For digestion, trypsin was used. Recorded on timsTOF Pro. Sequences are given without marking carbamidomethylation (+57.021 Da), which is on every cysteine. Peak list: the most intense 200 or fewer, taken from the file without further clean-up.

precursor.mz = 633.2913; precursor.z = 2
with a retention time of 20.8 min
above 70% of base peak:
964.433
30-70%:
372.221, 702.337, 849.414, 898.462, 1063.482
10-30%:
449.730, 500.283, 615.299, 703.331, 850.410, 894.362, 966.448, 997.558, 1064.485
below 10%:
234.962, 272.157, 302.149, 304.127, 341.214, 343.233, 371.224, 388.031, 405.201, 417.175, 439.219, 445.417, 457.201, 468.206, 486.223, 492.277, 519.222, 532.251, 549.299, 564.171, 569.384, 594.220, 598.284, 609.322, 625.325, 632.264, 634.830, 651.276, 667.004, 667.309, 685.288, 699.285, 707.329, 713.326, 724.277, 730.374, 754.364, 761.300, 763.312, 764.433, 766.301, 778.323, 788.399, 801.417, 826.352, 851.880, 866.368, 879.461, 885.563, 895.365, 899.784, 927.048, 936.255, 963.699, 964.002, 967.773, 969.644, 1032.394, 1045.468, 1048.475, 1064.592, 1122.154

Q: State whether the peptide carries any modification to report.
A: Modifications to report: none.

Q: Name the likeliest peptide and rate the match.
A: AMVDFSDQPAGK
Estimated probability: 99%

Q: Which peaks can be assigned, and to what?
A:
* 302.149 = b3
* 372.221 = y4
* 417.175 = b4
* 500.283 = y5
* 532.251 = y10^2+
* 598.284 = y6-NH3
* 615.299 = y6
* 651.276 = b6
* 702.337 = y7
* 766.301 = b7
* 849.414 = y8
* 850.410 = y8 13C
* 866.368 = a8
* 894.362 = b8
* 895.365 = b8 13C
* 964.433 = y9
* 1045.468 = y10-H2O
* 1063.482 = y10
* 1064.485 = y10 13C